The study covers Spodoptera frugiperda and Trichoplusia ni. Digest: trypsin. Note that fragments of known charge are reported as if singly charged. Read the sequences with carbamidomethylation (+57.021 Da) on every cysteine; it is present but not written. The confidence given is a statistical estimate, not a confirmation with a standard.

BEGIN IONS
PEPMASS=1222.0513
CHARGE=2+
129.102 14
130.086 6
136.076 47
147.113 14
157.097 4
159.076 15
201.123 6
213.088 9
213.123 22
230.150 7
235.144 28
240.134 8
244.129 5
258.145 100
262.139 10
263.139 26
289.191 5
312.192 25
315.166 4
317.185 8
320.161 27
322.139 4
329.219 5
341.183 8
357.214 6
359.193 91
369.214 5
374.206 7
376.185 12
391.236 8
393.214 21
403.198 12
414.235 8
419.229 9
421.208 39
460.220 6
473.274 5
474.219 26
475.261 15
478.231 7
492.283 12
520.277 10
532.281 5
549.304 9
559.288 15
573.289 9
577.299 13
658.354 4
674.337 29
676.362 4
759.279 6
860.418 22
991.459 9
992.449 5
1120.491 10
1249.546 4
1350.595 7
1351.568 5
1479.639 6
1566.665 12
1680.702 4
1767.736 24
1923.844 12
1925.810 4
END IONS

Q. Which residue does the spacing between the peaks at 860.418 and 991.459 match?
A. Peak-to-peak difference 131.041; matches methionine (M), residue mass 131.040.

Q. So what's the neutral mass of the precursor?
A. 2442.088 Da, found by subtracting 1.00728 from the m/z and multiplying the difference by 2.

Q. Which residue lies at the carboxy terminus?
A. Lysine, K.

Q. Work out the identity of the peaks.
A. 147.113 y1, 262.139 y2, 359.193 y3, 474.219 y4, 573.289 y5, 674.337 y6, 860.418 y7, 991.459 y8, 1120.491 y9, 1249.546 y10, 1350.595 y11, 1479.639 y12, 1566.665 y13, 1680.702 y14, 1767.736 y15, 1923.844 y17, 159.076 b2, 258.145 b3, 421.208 b4, 520.277 b5, 577.299 b6, 676.362 b7, 129.102 y1-H2O, 130.086 y1-NH3, 244.129 y2-H2O, 341.183 y3-H2O, 240.134 b3-H2O, 403.198 b4-H2O, 559.288 b6-H2O, 658.354 b7-H2O, 230.150 a3, 393.214 a4, 492.283 a5, 549.304 a6, 157.097 internal GV, 201.123 internal TV, 213.088 internal DP, 235.144 internal VY-CO, 263.139 internal VY, 320.161 internal GVY, 419.229 internal GVYV, 136.076 imm(Y)

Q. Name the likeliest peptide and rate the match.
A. TGVYVGVSNSETEEMWTVDPDK (confidence 0.99)

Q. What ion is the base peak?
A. mz=258.145; ion=b3; description=the first 3 residues (TGV), charge 1+

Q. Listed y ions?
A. y1, y2, y3, y4, y5, y6, y7, y8, y9, y10, y11, y12, y13, y14, y15 and y17.

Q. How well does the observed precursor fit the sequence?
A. A theoretical m/z of 1222.0521 puts the error at -0.7 ppm.